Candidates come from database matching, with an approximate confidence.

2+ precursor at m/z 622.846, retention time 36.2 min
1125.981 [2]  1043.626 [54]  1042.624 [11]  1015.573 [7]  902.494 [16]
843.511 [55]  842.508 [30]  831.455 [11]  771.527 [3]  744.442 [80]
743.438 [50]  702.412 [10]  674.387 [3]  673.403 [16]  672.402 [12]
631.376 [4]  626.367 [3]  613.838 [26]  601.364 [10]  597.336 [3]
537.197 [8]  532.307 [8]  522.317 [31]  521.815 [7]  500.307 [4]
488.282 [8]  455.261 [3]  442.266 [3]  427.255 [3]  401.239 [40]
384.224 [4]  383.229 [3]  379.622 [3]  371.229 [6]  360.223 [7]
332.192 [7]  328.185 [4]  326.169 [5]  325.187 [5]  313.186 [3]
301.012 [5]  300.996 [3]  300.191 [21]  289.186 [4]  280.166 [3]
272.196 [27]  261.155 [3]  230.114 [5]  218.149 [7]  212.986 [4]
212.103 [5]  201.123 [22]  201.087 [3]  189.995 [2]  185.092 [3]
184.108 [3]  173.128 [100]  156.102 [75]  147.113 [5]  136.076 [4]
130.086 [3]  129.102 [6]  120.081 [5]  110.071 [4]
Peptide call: QTLAEAVK(lac)AGGK 0.40
Measured neutral mass: 1243.677 Da
Marked peaks:
- 129.102: y(1)-H2O
- 130.086: y(1)-NH3
- 147.113: y(1)
- 212.103: b(2)-H2O
- 230.114: b(2)
- 261.155: y(3)
- 325.187: b(3)-H2O
- 326.169: b(3)-NH3
- 332.192: y(4)
- 532.307: y(5)
- 613.838: parent-H2O^2
- 631.376: y(6)
- 702.412: y(7)
- 831.455: y(8)
- 902.494: y(9)
- 1015.573: y(10)

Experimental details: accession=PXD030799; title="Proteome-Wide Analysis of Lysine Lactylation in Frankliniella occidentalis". Material from Frankliniella sp. BIOUG14947-G11 was analysed. Conditions of this sample: material: whole insect; extract: anti-lactyllysine immunoaffinity enrichment. The enzyme used for digestion was trypsin. For these measurements the instrument was Q Exactive HF and fragmentation was done by HCD.